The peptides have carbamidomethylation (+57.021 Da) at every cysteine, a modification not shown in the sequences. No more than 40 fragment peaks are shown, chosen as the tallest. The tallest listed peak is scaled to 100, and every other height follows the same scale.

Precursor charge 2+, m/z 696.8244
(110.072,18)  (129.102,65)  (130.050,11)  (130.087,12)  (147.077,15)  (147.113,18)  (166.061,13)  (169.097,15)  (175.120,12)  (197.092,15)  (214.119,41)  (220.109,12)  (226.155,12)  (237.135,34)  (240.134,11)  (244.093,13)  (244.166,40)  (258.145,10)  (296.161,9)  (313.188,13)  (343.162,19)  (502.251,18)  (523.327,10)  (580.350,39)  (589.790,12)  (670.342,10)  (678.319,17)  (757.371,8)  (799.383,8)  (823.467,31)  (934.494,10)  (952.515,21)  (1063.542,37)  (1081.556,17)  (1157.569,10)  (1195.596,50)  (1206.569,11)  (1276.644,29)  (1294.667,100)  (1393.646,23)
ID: VNEEKDGPIS[Phospho]PK
Estimated confidence: probable
Chemical formula: C56H94N15O24P
Mass error: +0.6 ppm
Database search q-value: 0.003
Protein's organism: Homo sapiens
Peak identities: y1-H2O 129.102, y11-H3PO4 1195.596, b2 214.119, y2 244.166, y6-H3PO4 580.350, y8-H3PO4 823.467, y9-H3PO4 952.515, b3 343.162, y1 147.113, y10-H3PO4 1081.556, y6 678.319, b2-NH3 197.092, y3-H3PO4 313.188, y1-NH3 130.087, y2-H2O 226.155, y5-H3PO4 523.327

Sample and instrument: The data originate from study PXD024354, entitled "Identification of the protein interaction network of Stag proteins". Origin (species): Homo sapiens. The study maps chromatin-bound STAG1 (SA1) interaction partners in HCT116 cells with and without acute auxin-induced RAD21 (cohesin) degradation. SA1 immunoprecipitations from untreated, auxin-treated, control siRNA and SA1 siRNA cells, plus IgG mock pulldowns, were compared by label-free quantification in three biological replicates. Conditions of this sample: strain: HCT116 RAD21-mAID-mClover OsTIR1; material: chromatin-bound protein immunoprecipitate. Proteins were proteolysed with trypsin. Acquisition was done on Q Exactive. Where isotope peaks gave a fragment's charge, it was converted to its singly charged m/z.